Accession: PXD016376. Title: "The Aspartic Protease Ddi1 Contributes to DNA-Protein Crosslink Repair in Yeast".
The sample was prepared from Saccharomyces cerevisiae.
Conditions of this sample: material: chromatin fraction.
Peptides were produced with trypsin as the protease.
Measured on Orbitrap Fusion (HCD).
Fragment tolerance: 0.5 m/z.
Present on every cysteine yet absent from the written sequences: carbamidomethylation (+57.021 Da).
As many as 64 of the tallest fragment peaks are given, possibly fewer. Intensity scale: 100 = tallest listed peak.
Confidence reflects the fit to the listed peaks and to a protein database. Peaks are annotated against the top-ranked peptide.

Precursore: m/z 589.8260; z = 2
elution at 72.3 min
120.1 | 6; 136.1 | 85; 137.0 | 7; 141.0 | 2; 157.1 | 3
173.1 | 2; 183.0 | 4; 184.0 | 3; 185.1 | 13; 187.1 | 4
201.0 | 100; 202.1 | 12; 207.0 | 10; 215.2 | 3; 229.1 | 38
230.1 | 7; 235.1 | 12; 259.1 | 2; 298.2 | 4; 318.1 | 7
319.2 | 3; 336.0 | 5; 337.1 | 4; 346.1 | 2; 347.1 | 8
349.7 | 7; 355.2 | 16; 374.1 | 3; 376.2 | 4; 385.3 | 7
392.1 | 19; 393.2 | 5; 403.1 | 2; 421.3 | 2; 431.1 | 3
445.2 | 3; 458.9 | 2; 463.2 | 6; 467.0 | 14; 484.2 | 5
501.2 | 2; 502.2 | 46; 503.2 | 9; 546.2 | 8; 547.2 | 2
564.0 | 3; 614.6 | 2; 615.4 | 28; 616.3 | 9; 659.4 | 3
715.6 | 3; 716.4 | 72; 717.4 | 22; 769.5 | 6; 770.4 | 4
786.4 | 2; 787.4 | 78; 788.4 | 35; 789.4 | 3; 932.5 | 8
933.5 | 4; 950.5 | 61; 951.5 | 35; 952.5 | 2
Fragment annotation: 185.1 is y1 | 298.2 is y2 | 355.2 is y3 | 502.2 is y4 | 615.4 is y5 | 716.4 is y6 | 787.4 is y7 | 950.5 is y8 | 229.1 is b2 | 392.1 is b3 | 463.2 is b4 | 484.2 is y4-H2O | 769.5 is y7-H2O | 932.5 is y8-H2O | 467.0 is y8-H2O^2+ | 374.1 is b3-H2O | 445.2 is b4-H2O | 546.2 is b5-H2O | 659.4 is b6-H2O | 201.0 is a2 | 120.1 is immonium F | 136.1 is immonium Y | 393.2 is b3 M+1 | 503.2 is y4 M+1 | 547.2 is b5-H2O M+1 | 616.3 is y5 M+1 | 717.4 is y6 M+1 | 788.4 is y7 M+1 | 951.5 is y8 M+1
ID: DLYATIFGLR[+10.0083], probability 99%
Mods: a heavy SILAC label on R10 | Molecular formula: C49[13C]6H85N9[15N]4O15 | Theoretical neutral mass: 1177.6371 Da | Precursor mass error: +0.3 ppm | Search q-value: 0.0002 | Protein: Protein SNQ2 (SNQ2, P32568) | Protein positions: 285-294 | Neutral mass: 1177.637 Da